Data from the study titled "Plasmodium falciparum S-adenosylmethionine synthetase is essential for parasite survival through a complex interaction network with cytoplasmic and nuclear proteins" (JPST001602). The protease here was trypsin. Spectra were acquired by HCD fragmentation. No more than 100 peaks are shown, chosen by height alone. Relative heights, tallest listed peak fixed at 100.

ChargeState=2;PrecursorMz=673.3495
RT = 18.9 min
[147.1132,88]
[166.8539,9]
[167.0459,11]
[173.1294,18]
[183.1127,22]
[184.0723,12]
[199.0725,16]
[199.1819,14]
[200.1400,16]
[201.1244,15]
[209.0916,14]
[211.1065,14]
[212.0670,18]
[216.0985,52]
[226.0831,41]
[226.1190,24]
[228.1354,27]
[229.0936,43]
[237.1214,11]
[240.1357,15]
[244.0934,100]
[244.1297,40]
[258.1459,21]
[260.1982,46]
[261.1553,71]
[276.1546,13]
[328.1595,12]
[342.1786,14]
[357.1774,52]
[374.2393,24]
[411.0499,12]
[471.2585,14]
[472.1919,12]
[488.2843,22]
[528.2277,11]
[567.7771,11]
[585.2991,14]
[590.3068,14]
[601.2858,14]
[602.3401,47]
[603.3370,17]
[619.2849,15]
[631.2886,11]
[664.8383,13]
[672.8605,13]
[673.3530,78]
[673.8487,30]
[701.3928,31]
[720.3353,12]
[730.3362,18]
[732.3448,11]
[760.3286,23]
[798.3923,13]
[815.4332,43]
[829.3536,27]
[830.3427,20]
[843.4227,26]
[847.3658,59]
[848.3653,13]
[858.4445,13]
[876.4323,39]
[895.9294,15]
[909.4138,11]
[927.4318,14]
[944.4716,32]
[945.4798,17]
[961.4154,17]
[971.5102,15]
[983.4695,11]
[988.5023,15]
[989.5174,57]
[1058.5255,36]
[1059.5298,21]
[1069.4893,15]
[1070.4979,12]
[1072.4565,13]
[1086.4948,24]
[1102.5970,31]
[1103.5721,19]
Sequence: NEIIEKEDDIK (confident)
PTMs: none | Formula: C57H96N14O23 | Calculated mass: 1344.6773 Da | Mass error: +5.3 ppm | Explained intensity: 29% | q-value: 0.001 | Order not shown by the fragments: N1-E2, E5-D9
Peaks accounted for: 147.1132 = y1 +K; 260.1982 = y2 +I; 876.4323 = y7; 989.5174 = y8 +I; 1102.5970 = y9 +I; 244.0934 = b2 +NE; 357.1774 = b3 +I; 1086.4948 = b9; 601.2858 = y5-H2O; 971.5102 = y8-H2O; 226.0831 = b2-H2O; 216.0985 = a2; 664.8383 = precursor-NH3^2+
Likely also present: INDKC(cam)ESINENVNNINK, 3+, precursor 673.33. Ions: 228.1354 = b2; 261.1553 = y2; 374.2393 = y3; 471.2585 = b4; 488.2843 = y4; 631.2886 = b5; 701.3928 = y6; 760.3286 = b6; 815.4332 = y7; 847.3658 = b7; 1058.5255 = y9